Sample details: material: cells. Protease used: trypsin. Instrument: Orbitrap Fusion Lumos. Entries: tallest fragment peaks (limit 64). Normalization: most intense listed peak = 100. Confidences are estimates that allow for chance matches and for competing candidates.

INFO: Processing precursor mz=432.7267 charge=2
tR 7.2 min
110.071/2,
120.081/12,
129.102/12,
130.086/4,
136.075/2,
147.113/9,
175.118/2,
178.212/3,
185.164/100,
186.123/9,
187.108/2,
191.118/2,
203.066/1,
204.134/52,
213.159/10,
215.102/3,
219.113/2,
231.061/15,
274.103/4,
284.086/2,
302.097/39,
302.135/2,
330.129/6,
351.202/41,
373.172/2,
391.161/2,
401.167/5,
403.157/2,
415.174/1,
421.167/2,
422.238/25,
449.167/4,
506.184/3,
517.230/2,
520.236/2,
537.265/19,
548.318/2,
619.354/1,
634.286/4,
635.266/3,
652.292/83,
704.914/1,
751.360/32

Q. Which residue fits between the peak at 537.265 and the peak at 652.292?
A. The distance between the peaks is 115.027, which fits the residue mass of aspartate (D), 115.027.

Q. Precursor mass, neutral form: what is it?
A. 863.439 Da, which is the difference m/z − 1.00728 multiplied by 2.

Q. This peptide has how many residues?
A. A total of 8 residues.

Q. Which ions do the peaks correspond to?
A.
ion	m/z
F immonium	120.081
y1-H2O	129.102
y1-NH3	130.086
y1	147.113
a2	185.164
y2-H2O	186.123
y2-NH3	187.108
AF-CO internal	191.118
DD-CO internal	203.066
y2	204.134
b2	213.159
VD internal	215.102
AF internal	219.113
DD internal	231.061
DDA internal	302.097
VDD internal	330.129
y3	351.202
DAFG internal	391.161
VDDA internal	401.167
y4	422.238
DDAF internal	449.167
y5-NH3	520.236
y5	537.265
y6-H2O	634.286
y6-NH3	635.266
y6	652.292
y7	751.360

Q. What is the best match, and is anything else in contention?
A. LVDDAFGK (99%)